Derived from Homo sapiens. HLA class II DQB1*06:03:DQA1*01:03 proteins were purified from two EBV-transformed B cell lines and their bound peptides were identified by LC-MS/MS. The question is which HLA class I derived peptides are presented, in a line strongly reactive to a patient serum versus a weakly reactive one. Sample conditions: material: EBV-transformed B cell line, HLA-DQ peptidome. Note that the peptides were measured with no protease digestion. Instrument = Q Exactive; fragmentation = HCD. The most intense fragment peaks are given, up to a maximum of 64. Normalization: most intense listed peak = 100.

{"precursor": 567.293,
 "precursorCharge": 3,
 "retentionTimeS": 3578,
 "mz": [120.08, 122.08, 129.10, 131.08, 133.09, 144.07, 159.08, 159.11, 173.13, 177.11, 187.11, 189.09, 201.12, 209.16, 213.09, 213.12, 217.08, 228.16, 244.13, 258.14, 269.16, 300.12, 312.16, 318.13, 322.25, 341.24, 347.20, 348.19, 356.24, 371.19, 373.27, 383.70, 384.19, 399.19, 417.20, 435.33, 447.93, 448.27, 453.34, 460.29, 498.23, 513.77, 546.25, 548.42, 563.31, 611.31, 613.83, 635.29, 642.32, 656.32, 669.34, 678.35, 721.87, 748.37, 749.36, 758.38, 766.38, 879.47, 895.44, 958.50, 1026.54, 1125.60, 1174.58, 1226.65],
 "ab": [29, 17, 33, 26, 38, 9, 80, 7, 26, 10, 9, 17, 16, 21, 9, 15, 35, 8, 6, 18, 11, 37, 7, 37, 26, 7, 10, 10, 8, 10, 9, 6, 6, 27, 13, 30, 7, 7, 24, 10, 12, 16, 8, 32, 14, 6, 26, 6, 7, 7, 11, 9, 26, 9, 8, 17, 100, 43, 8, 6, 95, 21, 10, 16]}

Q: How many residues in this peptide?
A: Peptide length = 15 residues.

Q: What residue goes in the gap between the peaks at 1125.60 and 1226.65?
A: Gap 101.05: threonine (T), residue mass 101.05.

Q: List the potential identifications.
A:
1. TGVSETVFLPREDHL: 0.99

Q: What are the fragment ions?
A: Imm-F 120.08; a2 131.08; b2 159.08; int. VS-CO 159.11; int. TV-CO 173.13; int. VS 187.11; int. SE-CO 189.09; int. TV 201.12; int. SE 217.08; int. GVS 244.13; b3 258.14; y2 269.16; int. SET-H2O 300.12; int. SET 318.13; int. TVF 348.19; y6++ 383.70; int. VSET 417.20; int. PRED 498.23; y8++ 513.77; y9++ 563.31; y10++ 613.83; int. PREDH 635.29; y11++ 678.35; y12++ 721.87; y6-H2O 748.37; y6-NH3 749.36; y6 766.38; y7 879.47; y8 1026.54; y9 1125.60; y10 1226.65

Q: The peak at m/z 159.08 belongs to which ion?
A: The peak at m/z 159.08 is assigned to b2, which represents the first 2 residues (TG), charge 1+.

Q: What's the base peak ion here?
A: The ion y6 gives the peak at m/z 766.38; it corresponds to the last 6 residues (PREDHL), charge 1+.